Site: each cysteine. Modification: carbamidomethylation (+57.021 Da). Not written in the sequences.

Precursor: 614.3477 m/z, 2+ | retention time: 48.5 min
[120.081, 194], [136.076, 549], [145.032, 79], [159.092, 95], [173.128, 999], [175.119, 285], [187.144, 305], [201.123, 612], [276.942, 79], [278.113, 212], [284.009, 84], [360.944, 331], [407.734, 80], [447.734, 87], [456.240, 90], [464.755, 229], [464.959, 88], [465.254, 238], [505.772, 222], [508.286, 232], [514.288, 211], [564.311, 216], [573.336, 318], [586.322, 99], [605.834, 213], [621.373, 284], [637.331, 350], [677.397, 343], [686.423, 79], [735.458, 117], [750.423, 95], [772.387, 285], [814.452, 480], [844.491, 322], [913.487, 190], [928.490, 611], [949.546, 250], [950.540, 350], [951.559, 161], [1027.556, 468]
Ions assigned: y1 +R at 175.119, y4 +EFL at 564.311, y5 +L at 677.397, y6 +H at 814.452, y6++ at 407.734, y7 +N at 928.490, y7++ at 464.755, y8 +V at 1027.556, y8++ at 514.288, b2 +SI at 201.123, y7-NH3++ at 456.240, y8-NH3++ at 505.772, a2 at 173.128, precursor-NH3++ at 605.834, F immonium at 120.081, y7++ iso1 at 465.254
Proposed peptides:
* SIVNHLEFLR - 99%
Mods: none | Formula: C56H90N16O15 | Precursor mass error: +3.0 ppm | Matched intensity: 52% | Backbone bonds with an ion: 6 of 9 | Protein: E3 ubiquitin-protein ligase HUWE1 (HUWE1, Q7Z6Z7) | Protein positions: 2673-2682 | Taxon: Homo sapiens | Measured neutral mass: 1226.681 Da | Stretches of unproven order: S1-I2, E7-L9

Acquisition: The sample was obtained from Homo sapiens. For these spectra the fragmentation method was HCD.